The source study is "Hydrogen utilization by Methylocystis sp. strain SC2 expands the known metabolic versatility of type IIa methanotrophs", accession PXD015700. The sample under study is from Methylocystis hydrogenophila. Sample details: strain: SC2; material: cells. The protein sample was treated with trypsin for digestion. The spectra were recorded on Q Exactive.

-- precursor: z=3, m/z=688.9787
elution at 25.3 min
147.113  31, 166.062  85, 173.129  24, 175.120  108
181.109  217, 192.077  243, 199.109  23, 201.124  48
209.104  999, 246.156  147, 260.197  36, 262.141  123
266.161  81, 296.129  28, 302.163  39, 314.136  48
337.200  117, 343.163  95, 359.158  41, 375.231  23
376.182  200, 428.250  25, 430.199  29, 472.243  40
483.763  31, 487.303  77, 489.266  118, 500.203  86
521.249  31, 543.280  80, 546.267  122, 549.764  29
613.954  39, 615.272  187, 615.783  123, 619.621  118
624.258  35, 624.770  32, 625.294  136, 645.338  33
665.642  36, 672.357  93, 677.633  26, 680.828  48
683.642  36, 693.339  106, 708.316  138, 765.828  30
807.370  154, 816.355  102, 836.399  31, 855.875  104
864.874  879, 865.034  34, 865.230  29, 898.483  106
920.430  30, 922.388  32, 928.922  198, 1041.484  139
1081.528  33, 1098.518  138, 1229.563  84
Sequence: AHKPTDADMGPHNFGGGEAR 0.99
Chemical formula: C86H129N29O29S; Mass error: -4.3 ppm; Intensity explained: 66%; Backbone bonds with an ion: 13 of 19; Residues whose order the peaks leave open: A1-H2, A7-D8, P11-H12, G15-E18
Ion assignments: 175.120 -> y1+ | 246.156 -> y2+ | 546.267 -> y6+ | 693.339 -> y7+ | 807.370 -> y8+ | 1041.484 -> y10+ | 521.249 -> y10++ | 1098.518 -> y11+ | 549.764 -> y11++ | 1229.563 -> y12+ | 615.272 -> y12++ | 708.316 -> y14++ | 765.828 -> y15++ | 816.355 -> y16++ | 864.874 -> y17++ | 928.922 -> y18++ | 619.621 -> y18+++ | 209.104 -> b2+ | 337.200 -> b3+ | 836.399 -> b8+ | 855.875 -> y17-H2O++ | 920.430 -> y18-NH3++ | 181.109 -> a2+ | 199.109 -> internal-PT | 266.161 -> internal-HK | 314.136 -> internal-PTD | 500.203 -> internal-PTDAD